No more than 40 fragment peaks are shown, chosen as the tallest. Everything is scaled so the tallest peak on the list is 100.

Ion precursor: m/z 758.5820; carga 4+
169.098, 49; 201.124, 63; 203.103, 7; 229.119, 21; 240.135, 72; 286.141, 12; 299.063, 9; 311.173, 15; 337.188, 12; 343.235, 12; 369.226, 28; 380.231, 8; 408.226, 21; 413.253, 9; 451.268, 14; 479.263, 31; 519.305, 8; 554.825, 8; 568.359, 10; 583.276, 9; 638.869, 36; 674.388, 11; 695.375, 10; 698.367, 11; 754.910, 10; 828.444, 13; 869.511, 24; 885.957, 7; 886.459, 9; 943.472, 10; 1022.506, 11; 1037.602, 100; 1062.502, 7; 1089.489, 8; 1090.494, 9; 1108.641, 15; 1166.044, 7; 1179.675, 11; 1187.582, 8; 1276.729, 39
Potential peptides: no confident match
Observed mass: 3030.299 Da

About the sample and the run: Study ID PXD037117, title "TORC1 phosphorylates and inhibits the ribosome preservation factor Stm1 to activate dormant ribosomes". The study's record names Saccharomyces cerevisiae and Homo sapiens. Spectrometer: Orbitrap Fusion Lumos.